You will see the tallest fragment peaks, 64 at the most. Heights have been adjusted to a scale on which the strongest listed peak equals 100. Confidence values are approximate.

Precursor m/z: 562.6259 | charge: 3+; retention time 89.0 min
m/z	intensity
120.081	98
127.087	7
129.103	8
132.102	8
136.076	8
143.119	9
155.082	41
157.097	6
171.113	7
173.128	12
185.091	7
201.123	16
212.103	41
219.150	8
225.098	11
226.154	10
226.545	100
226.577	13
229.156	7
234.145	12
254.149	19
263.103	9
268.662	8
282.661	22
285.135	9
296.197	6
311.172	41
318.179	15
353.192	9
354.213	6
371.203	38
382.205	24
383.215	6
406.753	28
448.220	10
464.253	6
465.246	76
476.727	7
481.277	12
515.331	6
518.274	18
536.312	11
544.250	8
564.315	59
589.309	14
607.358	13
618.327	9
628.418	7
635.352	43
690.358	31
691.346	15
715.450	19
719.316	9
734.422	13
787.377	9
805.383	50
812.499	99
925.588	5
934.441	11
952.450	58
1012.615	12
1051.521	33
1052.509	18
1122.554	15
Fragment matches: 234.145 y2+; 371.203 y3+; 518.274 y4+; 589.309 y5+; 690.358 y6+; 805.383 y7+; 952.450 y8+; 476.727 y8++; 1051.521 y9+; 1122.554 y10+; 155.082 b2+; 254.149 b3+; 465.246 b5+; 564.315 b6+; 635.352 b7+; 734.422 b8+; 129.103 y1-H2O+; 353.192 y3-H2O+; 787.377 y7-H2O+; 934.441 y8-H2O+; 448.220 b5-NH3+; 618.327 b7-NH3+; 127.087 a2+; 226.154 a3+; 607.358 a7+; 143.119 internal VA-CO; 157.097 internal GV; 171.113 internal VA; 212.103 internal PN; 225.098 internal HS; 263.103 internal FD; 285.135 internal FH; 311.172 internal VPN; 318.179 internal AVF; 382.205 internal PNVA; 481.277 internal PNVAV; 120.081 imm. F
First choice: PGVPNVAVFDTAFHSK - 0.99
Modifications: none
Molecular formula: C78H116N20O22
Mass error: -0.9 ppm
Bond coverage: 12 of 15
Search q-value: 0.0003
Species: Fervidobacterium changbaicum
Measured neutral mass: 1684.856 Da
Order not fixed by the main ion series: P1-G2, P4-N5, S15-K16

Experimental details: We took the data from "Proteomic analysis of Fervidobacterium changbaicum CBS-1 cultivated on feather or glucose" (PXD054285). The material is from Fervidobacterium changbaicum. enzyme=trypsin. Analysis was carried out on Orbitrap Exploris 480.